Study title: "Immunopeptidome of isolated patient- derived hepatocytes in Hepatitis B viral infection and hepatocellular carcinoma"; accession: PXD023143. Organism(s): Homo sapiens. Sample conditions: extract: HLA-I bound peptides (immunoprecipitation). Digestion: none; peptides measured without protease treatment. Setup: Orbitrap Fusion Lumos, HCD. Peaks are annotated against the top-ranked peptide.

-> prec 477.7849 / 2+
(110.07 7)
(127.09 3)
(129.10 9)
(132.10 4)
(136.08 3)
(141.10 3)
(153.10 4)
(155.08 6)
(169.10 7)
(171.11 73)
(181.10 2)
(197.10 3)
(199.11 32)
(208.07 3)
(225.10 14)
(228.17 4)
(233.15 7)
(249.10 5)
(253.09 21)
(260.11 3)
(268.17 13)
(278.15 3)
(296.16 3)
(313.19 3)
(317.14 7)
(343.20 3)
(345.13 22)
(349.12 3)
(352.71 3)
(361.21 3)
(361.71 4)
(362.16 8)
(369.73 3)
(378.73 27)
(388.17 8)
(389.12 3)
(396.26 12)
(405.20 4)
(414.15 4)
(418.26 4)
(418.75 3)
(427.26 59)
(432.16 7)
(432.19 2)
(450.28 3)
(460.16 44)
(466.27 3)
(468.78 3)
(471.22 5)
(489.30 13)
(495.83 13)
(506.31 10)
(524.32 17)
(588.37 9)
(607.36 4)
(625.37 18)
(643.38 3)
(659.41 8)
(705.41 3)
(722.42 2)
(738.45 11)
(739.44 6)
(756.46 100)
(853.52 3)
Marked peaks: [(132.10, "y(1) +I"), (233.15, "y(2) +T"), (361.21, "y(3) +Q"), (489.30, "y(4) +K"), (588.37, "y(5) +V"), (659.41, "y(6) +A"), (756.46, "y(7) +P"), (378.73, "y(7)^2"), (853.52, "y(8) +P"), (427.26, "y(8)^2"), (199.11, "b(2) +TP"), (296.16, "b(3) +P"), (466.27, "b(5) +AV"), (722.42, "b(7) +KQ"), (361.71, "b(7)^2"), (343.20, "y(3)-18"), (738.45, "y(7)-18"), (739.44, "y(7)-17"), (369.73, "y(7)-18^2"), (418.26, "y(8)-18^2"), (418.75, "y(8)-17^2"), (181.10, "b(2)-18"), (278.15, "b(3)-18"), (352.71, "b(7)-18^2"), (171.11, "a(2)"), (268.17, "a(3)"), (468.78, "parent-18^2"), (141.10, "PA-28 internal"), (169.10, "PA internal"), (228.17, "VK internal"), (396.26, "PAVK internal"), (524.32, "PAVKQ internal"), (625.37, "PAVKQT internal")]
Peptide call: TPPAVKQTI
Confidence in the match: 99%
Modified residues: none
Elemental formula: C43H75N11O13
Matched intensity: 66%
Organism: Homo sapiens
Order not shown by the fragments: none